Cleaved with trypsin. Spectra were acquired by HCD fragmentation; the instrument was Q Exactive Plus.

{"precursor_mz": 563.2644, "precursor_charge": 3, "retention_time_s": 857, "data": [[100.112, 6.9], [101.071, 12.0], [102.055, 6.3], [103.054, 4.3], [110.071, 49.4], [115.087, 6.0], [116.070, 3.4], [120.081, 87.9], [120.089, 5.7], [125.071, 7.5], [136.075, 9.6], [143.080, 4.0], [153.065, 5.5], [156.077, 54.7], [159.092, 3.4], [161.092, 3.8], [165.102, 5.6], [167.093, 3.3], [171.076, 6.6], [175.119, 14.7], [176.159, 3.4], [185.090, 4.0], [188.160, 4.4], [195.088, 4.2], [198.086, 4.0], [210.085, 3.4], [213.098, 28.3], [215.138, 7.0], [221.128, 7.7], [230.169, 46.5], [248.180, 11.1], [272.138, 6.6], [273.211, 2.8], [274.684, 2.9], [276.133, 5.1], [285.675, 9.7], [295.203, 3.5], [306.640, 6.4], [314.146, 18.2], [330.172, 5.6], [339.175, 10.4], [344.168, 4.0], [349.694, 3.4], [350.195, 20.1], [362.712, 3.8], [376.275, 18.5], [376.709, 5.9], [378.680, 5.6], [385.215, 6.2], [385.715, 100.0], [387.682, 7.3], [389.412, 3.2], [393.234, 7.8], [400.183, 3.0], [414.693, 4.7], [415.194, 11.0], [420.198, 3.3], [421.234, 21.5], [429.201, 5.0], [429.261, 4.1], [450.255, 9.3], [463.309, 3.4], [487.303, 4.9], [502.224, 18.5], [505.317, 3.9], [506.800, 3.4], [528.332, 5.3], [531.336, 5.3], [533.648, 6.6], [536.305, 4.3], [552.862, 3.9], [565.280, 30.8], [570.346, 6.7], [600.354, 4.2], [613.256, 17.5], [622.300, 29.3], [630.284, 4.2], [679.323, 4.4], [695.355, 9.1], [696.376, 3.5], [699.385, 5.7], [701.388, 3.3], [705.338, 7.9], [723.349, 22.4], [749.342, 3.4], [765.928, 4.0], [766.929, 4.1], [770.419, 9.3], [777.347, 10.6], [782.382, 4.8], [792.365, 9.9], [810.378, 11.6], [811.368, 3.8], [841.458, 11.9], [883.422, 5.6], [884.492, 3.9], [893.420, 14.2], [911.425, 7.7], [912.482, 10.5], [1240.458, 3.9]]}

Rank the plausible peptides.
[TMT6plex]-YGDGTSTFQSTTGH
Reliability: 0.99
Other contenders: none found

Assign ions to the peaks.
101.071 = immonium Q | 110.071 = immonium H | 120.081 = immonium F | 136.075 = immonium Y | 156.077 = y1 | 195.088 = y2-H2O | 213.098 = y2 | 230.169 = tag ion | 276.133 = int(FQ) | 306.640 = y6-H2O++ | 314.146 = y3 | 393.234 = b1 | 415.194 = y4 | 450.255 = b2 | 502.224 = y5 | 565.280 = b3 | 613.256 = y6-NH3 | 622.300 = b4 | 630.284 = y6 | 695.355 = a5 | 705.338 = b5-H2O | 723.349 = b5 | 777.347 = y7 | 782.382 = a6 | 792.365 = b6-H2O | 810.378 = b6 | 893.420 = b7-H2O | 911.425 = b7

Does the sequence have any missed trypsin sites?
Zero.

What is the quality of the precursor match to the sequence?
The m/z calculates to 563.2636, so the error is +1.5 ppm.

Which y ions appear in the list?
y1, y2, y3, y4, y5, y6 and y7.